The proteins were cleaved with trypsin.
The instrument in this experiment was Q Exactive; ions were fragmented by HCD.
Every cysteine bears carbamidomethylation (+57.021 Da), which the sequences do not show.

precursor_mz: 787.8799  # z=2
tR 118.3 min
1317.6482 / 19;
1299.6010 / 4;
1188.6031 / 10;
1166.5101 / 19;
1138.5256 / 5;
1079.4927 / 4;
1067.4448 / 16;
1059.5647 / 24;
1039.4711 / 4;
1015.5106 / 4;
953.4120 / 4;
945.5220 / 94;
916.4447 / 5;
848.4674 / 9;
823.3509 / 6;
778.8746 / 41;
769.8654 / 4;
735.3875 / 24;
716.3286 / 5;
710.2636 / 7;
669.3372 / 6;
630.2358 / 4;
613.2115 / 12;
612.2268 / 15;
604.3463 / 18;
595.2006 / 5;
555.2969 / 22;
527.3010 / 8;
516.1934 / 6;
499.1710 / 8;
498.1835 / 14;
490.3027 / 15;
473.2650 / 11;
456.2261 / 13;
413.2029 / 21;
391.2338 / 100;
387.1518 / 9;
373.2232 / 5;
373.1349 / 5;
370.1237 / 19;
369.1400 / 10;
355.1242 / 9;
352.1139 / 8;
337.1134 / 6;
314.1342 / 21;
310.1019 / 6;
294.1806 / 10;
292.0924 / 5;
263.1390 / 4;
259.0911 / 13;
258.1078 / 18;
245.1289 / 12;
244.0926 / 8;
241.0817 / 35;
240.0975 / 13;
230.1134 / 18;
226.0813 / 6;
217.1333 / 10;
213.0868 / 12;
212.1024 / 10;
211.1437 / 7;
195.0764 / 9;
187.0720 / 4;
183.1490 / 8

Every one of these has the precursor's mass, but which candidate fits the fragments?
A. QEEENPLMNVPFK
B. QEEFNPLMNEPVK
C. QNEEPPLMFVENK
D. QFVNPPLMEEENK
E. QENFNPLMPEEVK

A fits best. The counts of b and y ions that match are 15 for A, 4 for B, 0 for C, 1 for D and 2 for E.

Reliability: high
Peak annotations:
183.15: int(PL-CO)
211.14: int(PL)
212.10: int(NP)
217.13: int(PF-CO)
226.08: int(EN-H2O)
230.11: a2
240.10: b2-H2O
241.08: b2-NH3
244.09: int(EN)
245.13: int(PF)
258.11: b2
259.09: int(EE)
294.18: y2
355.12: int(EEN-H2O)
369.14: b3-H2O
370.12: b3-NH3
373.13: int(EEN)
373.22: y3-H2O
387.15: b3
391.23: y3
456.23: int(NPLM)
473.27: y8++
490.30: y4
498.18: b4-H2O
499.17: b4-NH3
516.19: b4
555.30: int(PLMNV)
604.35: y5
612.23: b5-H2O
613.21: b5-NH3
630.24: b5
710.26: b6-NH3
735.39: y6
778.87: p-H2O++
823.35: b7-NH3
848.47: y7
945.52: y8
1059.56: y9
1067.44: b9-H2O
1166.51: b10-H2O
1188.60: y10
1317.65: y11